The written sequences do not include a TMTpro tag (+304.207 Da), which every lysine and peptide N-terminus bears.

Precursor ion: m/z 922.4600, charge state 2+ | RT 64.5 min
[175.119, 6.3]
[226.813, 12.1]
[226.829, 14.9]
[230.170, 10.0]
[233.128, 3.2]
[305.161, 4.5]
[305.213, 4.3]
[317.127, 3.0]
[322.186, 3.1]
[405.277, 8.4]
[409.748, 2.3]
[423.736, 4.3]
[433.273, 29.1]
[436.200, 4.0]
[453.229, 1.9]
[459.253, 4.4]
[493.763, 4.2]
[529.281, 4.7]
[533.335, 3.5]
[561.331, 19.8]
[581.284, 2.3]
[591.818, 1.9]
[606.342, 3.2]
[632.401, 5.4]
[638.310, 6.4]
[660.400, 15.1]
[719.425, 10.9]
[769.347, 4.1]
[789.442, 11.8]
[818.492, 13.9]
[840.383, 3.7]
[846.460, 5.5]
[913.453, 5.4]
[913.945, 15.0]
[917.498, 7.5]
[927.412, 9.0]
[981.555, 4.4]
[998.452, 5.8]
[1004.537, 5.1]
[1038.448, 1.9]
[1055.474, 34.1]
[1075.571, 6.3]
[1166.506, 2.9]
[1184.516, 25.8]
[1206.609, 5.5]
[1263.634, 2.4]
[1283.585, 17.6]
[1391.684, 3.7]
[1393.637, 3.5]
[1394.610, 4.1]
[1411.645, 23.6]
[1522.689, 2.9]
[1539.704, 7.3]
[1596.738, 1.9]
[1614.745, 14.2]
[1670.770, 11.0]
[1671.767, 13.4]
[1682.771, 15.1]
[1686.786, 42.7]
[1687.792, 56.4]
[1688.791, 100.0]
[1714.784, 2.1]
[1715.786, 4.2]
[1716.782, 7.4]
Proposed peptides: {"QQVEGASAMGQMFR": 0.99}
Modified residues: only the fixed ones
Molecular formula: C71[13C]7H127N21[15N]2O24S2
Calculated monoisotopic mass: 1842.9041 Da
Share of listed intensity explained: 46%
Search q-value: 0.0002
Precursor neutral mass: 1842.905 Da
Identified fragments: y1 at 175.119, y2 at 322.186, y3 at 453.229, y4 at 581.284, y5 at 638.310, y6 at 769.347, y7 at 840.383, y8 at 927.412, y9 at 998.452, y10 at 1055.474, y11 at 1184.516, y12 at 1283.585, y13 at 1411.645, b1 at 433.273, b2 at 561.331, b3 at 660.400, b4 at 789.442, b5 at 846.460, b6 at 917.498, b7 at 1004.537, b8 at 1075.571, b9 at 1206.609, b10 at 1263.634, b11 at 1391.684, y2-NH3 at 305.161, y3-NH3 at 436.200, y10-NH3 at 1038.448, y11-H2O at 1166.506, y13-H2O at 1393.637, y13-NH3 at 1394.610, a1 at 405.277, a2 at 533.335, a3 at 632.401, precursor-H2O²⁺ at 913.453, precursor-NH3²⁺ at 913.945, internal MGQ at 317.127, cleaved tag at 305.213

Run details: Digested with trypsin. The instrument in this experiment was Orbitrap Fusion Lumos.